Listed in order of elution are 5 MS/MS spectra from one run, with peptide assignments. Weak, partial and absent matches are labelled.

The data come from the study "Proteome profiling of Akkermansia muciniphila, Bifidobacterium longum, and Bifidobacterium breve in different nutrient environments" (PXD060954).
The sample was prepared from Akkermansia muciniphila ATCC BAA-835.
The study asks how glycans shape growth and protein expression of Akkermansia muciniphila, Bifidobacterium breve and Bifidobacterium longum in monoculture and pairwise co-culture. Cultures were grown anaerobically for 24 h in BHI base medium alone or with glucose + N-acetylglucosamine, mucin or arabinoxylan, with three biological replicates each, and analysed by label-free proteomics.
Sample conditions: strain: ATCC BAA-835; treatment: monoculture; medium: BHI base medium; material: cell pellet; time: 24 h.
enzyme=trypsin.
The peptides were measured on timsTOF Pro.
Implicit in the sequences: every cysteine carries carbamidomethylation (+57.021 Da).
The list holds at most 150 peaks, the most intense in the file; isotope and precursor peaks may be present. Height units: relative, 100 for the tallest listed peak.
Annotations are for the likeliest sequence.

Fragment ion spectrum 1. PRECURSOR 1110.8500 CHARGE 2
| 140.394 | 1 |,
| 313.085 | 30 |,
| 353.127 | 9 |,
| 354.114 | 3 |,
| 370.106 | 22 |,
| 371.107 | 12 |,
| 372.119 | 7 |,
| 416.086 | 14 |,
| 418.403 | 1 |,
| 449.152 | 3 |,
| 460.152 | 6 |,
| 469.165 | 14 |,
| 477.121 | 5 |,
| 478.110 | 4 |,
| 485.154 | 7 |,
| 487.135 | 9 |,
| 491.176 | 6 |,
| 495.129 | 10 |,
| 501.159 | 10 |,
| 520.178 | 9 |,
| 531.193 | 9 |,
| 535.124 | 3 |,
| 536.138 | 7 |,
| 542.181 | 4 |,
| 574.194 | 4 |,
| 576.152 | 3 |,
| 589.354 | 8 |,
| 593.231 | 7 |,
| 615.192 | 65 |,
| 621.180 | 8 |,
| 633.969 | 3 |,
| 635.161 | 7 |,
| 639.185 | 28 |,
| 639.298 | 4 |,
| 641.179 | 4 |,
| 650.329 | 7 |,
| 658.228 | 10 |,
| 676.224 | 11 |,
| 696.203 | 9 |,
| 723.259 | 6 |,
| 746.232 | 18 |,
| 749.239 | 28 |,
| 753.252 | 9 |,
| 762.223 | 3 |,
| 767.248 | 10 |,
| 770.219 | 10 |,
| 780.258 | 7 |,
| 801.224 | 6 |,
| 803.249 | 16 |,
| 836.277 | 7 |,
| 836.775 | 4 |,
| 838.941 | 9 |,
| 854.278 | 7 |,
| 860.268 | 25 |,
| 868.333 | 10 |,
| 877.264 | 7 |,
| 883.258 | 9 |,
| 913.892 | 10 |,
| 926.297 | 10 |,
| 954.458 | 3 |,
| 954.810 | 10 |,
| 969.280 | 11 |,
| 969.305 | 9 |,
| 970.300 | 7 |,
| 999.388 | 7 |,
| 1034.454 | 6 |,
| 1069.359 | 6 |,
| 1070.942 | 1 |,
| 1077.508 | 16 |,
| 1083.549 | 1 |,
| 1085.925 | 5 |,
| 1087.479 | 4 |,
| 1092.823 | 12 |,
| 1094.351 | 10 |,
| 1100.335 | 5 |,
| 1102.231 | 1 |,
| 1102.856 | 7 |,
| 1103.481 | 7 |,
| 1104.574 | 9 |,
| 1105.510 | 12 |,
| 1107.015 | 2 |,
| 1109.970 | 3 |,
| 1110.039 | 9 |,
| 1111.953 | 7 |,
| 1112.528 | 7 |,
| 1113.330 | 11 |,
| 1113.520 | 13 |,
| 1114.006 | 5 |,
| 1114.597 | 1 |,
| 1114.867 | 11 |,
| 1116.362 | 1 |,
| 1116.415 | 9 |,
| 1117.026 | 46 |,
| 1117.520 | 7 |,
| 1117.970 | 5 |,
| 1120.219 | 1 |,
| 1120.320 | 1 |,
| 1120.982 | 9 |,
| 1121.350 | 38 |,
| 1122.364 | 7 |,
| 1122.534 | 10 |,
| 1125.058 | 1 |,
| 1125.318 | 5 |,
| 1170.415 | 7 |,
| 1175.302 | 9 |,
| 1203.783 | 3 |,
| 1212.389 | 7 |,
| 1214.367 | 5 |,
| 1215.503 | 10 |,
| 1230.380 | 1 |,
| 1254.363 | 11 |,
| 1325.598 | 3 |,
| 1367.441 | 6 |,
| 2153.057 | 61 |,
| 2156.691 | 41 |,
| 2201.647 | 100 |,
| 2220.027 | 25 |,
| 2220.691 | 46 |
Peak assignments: 313.085 -> y2 +M[Dioxidation]M; 370.106 -> y3 +G; 501.159 -> y4 +M; 615.192 -> y6 +GG; 746.232 -> y7 +M; 803.249 -> y8 +G; 860.268 -> y9 +G; 1121.350 -> y12 +GGM[Oxidation]; 1367.441 -> y14 +DM; 495.129 -> b4; 639.185 -> b6 +GS; 696.203 -> b7 +G; 767.248 -> b8 +A; 854.278 -> b9 +S; 969.305 -> b10 +D; 1100.335 -> b11 +M; 1214.367 -> b13 +GG; 477.121 -> b4-H2O; 621.180 -> b6-H2O; 749.239 -> b8-H2O; 836.277 -> b9-H2O; 2220.691 -> parent; 371.107 -> y3 M+1; 970.300 -> b10 M+1
Best hit: SCSCGSGASDMGGM[Oxidation]GGMGGMGM[Dioxidation]M (moderate, 80%) / SCSCGSGASDMGGM[Oxidation]GGMGGMGMM[Dioxidation] (very weak, 10%)
Protein's organism: Akkermansia muciniphila; Observed mass: 2219.685 Da

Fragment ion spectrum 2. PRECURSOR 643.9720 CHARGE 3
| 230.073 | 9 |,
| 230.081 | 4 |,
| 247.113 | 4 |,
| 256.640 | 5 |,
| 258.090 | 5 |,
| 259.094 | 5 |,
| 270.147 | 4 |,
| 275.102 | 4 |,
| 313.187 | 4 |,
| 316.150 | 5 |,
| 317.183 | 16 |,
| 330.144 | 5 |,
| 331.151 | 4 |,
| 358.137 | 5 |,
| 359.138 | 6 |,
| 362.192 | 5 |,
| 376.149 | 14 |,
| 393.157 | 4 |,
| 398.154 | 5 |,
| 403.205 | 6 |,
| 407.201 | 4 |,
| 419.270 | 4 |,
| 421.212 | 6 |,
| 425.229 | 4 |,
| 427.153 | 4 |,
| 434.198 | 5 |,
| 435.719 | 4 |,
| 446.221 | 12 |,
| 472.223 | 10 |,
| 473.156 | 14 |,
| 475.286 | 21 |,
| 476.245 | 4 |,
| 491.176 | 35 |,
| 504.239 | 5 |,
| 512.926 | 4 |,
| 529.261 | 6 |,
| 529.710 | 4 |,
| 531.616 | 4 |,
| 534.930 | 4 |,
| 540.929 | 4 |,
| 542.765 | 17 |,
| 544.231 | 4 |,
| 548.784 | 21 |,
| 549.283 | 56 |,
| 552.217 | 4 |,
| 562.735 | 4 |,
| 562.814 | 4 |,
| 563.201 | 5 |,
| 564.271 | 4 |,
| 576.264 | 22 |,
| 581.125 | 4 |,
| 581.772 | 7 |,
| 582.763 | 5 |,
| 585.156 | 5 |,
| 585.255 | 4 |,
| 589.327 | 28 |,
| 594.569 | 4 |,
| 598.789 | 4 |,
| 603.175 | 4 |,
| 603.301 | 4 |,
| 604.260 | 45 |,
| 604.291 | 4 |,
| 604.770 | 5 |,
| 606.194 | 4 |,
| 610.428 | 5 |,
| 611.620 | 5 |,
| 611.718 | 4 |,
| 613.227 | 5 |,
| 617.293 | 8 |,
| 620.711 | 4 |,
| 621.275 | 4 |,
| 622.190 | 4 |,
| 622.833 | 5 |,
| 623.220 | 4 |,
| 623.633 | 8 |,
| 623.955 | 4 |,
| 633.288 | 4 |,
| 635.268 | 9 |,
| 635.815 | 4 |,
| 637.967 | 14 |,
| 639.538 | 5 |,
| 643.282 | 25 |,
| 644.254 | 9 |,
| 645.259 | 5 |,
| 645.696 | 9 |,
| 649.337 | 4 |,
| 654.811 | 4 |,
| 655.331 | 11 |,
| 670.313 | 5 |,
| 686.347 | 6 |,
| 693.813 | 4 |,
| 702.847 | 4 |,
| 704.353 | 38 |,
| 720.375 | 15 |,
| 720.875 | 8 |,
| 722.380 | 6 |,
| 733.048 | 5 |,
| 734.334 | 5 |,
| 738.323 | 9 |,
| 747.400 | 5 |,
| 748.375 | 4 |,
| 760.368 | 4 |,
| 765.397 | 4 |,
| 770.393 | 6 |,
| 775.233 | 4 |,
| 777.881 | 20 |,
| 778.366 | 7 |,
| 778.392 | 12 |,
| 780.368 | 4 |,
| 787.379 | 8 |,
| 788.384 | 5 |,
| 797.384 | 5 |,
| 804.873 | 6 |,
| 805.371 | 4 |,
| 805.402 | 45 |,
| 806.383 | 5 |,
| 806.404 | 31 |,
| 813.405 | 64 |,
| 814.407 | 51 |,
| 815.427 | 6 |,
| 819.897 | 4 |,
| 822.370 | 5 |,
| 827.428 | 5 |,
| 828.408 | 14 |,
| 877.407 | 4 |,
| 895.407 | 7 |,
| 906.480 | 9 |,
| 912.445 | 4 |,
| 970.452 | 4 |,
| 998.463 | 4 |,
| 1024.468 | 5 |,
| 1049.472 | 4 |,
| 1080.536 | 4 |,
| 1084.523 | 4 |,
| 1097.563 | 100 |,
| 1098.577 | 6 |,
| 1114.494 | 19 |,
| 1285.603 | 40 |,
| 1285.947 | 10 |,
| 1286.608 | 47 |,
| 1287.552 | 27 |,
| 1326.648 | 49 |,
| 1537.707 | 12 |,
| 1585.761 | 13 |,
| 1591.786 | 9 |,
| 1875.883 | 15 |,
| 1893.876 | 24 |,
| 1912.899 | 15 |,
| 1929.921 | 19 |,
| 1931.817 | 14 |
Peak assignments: 475.286 -> y5; 589.327 -> y6 +N; 704.353 -> y7 +D; 805.402 -> y8 +T; 403.205 -> y8²⁺; 1326.648 -> y12; 720.375 -> y13²⁺ +I; 777.881 -> y14²⁺ +D; 828.408 -> y15²⁺ +T; 275.102 -> b2 +[Glu->pyro-Glu]-EY; 376.149 -> b3 +T; 491.176 -> b4 +D; 604.260 -> b5 +I; 1024.468 -> b8 +KYE; 686.347 -> y7-H2O; 819.897 -> y15-NH3²⁺; 358.137 -> b3-H2O; 877.407 -> b7-H2O; 604.770 -> b10-H2O²⁺; 576.264 -> a5; 637.967 -> parent-H2O³⁺; 720.875 -> y13²⁺ M+1; 806.404 -> y8 M+1
Best hit: [Glu->pyro-Glu]-EYTDIKYETTDNGSIAK (moderate, 70%) / something unlisted (very weak, 30%)
Observed mass: 1928.894 Da

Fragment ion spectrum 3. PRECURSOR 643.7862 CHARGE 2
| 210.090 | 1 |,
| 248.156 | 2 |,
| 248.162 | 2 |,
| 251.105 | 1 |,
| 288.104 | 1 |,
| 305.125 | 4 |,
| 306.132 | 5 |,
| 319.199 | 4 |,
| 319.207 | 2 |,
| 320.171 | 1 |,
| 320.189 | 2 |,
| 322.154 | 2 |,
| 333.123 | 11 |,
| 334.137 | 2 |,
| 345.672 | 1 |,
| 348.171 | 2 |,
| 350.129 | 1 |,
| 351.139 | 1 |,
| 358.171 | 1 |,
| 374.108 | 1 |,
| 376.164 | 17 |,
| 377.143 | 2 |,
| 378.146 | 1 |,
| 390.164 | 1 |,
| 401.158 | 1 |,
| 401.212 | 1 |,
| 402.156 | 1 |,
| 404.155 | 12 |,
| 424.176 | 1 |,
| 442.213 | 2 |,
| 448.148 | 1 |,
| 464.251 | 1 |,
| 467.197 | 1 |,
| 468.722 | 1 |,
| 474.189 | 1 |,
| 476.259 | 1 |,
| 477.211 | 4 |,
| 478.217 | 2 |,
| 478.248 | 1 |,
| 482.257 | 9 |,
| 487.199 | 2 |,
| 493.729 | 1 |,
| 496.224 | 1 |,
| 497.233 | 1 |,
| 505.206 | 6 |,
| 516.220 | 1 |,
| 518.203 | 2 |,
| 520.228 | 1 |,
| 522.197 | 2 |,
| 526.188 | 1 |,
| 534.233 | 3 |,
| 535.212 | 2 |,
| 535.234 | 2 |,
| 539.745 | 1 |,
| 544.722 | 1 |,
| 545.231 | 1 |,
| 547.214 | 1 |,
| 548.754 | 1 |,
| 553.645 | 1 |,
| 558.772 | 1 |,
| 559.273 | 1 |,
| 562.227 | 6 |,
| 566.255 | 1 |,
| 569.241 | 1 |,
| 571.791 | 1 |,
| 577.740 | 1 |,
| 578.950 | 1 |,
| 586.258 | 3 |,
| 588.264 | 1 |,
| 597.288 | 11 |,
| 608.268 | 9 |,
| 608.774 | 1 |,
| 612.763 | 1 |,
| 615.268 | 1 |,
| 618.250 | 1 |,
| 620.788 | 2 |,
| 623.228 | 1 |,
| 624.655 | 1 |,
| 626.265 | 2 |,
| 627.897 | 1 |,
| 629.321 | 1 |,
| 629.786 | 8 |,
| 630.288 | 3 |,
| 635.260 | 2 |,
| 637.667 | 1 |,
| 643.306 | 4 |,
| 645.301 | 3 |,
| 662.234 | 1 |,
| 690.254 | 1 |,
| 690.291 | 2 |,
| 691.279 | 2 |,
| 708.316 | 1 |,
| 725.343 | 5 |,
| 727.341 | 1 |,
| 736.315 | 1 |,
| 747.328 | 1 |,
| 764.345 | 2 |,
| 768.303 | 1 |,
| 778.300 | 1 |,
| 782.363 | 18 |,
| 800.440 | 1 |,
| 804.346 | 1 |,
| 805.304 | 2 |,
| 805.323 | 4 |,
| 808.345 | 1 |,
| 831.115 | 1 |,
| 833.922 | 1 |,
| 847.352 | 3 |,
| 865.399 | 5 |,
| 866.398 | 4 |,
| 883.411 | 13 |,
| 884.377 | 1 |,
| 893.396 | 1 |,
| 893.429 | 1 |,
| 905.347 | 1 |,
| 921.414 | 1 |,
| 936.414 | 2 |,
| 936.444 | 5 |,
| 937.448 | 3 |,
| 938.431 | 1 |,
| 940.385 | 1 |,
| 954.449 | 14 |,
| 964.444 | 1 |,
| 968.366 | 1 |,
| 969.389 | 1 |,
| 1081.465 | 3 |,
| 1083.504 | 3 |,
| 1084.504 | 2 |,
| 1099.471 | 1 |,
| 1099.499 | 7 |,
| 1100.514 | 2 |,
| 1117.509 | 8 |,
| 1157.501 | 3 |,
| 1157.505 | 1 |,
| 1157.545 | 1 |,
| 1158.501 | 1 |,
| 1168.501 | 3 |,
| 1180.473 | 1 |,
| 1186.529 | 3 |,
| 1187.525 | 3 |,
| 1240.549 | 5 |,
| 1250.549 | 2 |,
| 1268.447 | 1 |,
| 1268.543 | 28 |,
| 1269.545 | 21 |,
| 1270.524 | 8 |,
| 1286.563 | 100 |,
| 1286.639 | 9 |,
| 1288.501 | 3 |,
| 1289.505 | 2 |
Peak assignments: -
Best hit: unknown
Observed mass: 1285.558 Da

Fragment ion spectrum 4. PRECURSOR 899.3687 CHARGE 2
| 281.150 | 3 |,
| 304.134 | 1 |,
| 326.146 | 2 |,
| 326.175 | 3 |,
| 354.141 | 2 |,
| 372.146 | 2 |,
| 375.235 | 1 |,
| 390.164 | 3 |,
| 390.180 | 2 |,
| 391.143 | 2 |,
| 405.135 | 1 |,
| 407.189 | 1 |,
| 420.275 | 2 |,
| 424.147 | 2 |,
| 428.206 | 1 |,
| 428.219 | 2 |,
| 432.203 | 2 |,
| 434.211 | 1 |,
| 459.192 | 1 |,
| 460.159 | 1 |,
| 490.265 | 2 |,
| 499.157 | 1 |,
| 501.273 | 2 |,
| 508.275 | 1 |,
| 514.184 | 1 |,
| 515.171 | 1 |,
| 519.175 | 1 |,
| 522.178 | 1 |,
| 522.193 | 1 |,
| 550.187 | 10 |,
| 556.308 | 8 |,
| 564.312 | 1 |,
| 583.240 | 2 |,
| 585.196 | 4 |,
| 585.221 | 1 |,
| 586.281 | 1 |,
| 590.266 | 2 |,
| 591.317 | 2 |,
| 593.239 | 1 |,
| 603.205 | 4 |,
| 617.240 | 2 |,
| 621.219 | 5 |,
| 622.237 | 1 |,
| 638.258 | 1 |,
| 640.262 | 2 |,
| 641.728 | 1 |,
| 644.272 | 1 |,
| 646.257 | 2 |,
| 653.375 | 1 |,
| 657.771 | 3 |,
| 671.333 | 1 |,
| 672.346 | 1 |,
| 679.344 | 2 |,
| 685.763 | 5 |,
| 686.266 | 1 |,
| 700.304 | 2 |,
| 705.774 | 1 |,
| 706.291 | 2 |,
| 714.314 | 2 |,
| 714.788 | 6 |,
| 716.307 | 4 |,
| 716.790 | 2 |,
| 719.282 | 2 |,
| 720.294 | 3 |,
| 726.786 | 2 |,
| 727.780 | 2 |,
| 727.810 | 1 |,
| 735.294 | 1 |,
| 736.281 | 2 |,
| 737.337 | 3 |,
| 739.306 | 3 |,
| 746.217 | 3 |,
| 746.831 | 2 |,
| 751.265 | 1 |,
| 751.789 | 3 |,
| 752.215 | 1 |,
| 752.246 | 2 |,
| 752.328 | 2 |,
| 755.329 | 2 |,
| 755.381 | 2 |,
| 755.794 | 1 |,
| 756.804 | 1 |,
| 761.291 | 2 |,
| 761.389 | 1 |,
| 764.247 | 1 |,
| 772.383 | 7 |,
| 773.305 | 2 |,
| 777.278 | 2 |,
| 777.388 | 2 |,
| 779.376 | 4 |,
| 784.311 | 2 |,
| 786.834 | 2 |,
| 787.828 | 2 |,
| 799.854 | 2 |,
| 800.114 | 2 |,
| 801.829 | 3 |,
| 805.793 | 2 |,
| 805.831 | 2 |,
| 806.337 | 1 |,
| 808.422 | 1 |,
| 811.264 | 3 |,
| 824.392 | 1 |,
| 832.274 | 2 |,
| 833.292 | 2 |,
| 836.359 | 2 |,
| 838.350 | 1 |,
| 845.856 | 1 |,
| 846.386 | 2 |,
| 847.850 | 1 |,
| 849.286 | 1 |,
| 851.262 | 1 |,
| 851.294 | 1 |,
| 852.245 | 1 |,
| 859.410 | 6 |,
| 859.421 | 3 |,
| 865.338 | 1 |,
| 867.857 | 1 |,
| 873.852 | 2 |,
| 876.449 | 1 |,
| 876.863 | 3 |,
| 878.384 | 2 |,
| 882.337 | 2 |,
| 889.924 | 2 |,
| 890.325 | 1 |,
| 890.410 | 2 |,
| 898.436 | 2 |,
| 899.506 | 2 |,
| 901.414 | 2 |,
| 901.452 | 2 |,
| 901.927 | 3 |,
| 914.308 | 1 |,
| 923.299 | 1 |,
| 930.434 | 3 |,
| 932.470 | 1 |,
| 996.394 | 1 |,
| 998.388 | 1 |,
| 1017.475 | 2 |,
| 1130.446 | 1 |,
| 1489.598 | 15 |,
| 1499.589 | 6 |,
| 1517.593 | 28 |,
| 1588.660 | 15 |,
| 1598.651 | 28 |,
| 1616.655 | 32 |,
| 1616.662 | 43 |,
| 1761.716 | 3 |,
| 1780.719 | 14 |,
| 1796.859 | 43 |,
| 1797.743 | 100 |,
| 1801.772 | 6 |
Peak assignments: 281.150 -> y2 +VY; 428.219 -> y3 +F; 556.308 -> y4 +K; 671.333 -> y5 +D; 772.383 -> y6 +T; 859.421 -> y7 +S; 930.434 -> y8 +A; 1017.475 -> y9 +S; 390.164 -> b4; 550.187 -> b5 +C; 621.219 -> b6 +A; 685.763 -> b13²⁺; 1517.593 -> b14 +F; 1616.662 -> b15 +V; 739.306 -> y13-H2O²⁺; 372.146 -> b4-H2O; 603.205 -> b6-H2O; 764.247 -> b7-NH3; 851.262 -> b8-NH3; 1499.589 -> b14-H2O; 1598.651 -> b15-H2O; 522.193 -> a5; 1489.598 -> a14; 1588.660 -> a15; 1797.743 -> parent; 375.235 -> int. KFV; 490.265 -> int. DKFV; 686.266 -> b13²⁺ M+1
Best hit: STNSCACSASTDKFVY (very strong, 99%)
Modified residues: only the fixed ones; Chemical formula: C73H112N20O29S2; Explained intensity: 49%; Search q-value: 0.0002; Protein's organism: Akkermansia muciniphila; Observed mass: 1796.723 Da

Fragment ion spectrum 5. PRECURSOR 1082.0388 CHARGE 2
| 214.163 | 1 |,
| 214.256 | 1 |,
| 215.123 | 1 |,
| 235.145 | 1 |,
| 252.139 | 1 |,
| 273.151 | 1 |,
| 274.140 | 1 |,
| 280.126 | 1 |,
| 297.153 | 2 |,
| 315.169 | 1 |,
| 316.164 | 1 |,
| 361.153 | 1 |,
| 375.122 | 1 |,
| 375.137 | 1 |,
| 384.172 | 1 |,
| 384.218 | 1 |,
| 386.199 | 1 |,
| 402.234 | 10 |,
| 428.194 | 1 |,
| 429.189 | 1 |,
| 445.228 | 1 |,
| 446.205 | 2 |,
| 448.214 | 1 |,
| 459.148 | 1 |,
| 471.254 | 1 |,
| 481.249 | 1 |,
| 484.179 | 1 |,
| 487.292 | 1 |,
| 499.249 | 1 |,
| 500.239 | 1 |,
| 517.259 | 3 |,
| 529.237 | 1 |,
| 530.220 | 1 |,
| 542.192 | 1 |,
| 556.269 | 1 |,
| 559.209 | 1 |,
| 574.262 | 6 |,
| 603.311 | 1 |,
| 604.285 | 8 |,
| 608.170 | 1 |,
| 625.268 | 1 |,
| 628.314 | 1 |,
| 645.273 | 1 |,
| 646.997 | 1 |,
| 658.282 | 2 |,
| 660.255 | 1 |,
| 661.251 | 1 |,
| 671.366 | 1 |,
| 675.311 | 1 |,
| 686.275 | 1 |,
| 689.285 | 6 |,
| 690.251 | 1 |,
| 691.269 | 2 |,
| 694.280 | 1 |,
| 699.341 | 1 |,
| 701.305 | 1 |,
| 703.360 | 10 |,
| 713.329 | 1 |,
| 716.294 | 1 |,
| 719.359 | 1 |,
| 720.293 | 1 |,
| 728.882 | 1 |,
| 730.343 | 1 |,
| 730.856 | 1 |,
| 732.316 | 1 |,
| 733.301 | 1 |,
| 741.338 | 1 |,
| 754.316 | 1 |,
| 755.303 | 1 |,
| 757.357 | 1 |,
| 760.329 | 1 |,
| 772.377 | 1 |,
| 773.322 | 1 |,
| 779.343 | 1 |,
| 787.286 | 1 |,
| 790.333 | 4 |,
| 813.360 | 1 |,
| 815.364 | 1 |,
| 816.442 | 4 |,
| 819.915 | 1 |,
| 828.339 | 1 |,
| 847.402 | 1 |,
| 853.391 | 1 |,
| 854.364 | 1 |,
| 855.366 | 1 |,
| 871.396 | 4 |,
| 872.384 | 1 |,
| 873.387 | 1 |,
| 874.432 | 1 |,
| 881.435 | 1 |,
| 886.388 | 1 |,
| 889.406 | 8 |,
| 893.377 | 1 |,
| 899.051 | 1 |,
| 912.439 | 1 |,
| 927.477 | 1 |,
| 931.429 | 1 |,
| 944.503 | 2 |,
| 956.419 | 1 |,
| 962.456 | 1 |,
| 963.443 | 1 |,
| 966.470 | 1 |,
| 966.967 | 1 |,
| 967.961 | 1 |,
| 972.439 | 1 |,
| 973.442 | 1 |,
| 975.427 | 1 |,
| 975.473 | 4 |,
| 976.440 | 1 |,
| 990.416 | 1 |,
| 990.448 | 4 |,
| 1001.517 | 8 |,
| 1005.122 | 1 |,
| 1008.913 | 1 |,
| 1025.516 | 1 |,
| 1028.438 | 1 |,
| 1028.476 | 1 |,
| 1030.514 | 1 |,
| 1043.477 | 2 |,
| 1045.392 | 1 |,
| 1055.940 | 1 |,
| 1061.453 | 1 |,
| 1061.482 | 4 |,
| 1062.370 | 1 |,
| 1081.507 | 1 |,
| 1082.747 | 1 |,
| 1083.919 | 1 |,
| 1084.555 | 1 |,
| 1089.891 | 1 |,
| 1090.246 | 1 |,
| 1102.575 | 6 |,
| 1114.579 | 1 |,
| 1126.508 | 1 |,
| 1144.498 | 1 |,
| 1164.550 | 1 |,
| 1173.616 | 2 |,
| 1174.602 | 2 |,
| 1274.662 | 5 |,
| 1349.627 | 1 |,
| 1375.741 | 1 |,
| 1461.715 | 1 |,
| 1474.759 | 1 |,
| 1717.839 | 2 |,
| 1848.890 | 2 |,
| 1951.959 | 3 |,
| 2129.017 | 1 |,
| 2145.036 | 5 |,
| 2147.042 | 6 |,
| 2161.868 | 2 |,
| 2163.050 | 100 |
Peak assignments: 402.234 -> y4; 517.259 -> y5 +D; 604.285 -> y6 +S; 703.360 -> y7 +V; 816.442 -> y8 +I; 944.503 -> y9 +Q; 1001.517 -> y10 +G; 1102.575 -> y11 +T; 1173.616 -> y12 +A; 1274.662 -> y13 +T; 1474.759 -> y15 +TV; 1717.839 -> y17 +QD; 1848.890 -> y18 +M; 975.473 -> y19²⁺ +T; 315.169 -> b3 +NVT; 446.205 -> b4 +M; 574.262 -> b5 +Q; 689.285 -> b6 +D; 790.333 -> b7 +T; 889.406 -> b8 +V; 990.448 -> b9 +T; 1061.482 -> b10 +A; 384.218 -> y4-H2O; 499.249 -> y5-H2O; 500.239 -> y5-NH3; 927.477 -> y9-NH3; 1084.555 -> y11-H2O; 728.882 -> y15-H2O²⁺; 966.470 -> y19-H2O²⁺; 297.153 -> b3-H2O; 428.194 -> b4-H2O; 773.322 -> b7-NH3; 871.396 -> b8-H2O; 872.384 -> b8-NH3; 972.439 -> b9-H2O; 1043.477 -> b10-H2O; 962.456 -> a9; 2163.050 -> parent; 274.140 -> int. TAT; 361.153 -> int. TMQ; 966.967 -> y19-H2O²⁺ M+1; 973.442 -> b9-H2O M+1
Best hit: NVTMQDTVTATGQIVSDPASK (strong, 90%)
Modified residues: none; Chemical formula: C89H151N25O35S; Explained intensity: 75%; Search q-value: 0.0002; Protein's organism: Akkermansia muciniphila; Observed mass: 2162.063 Da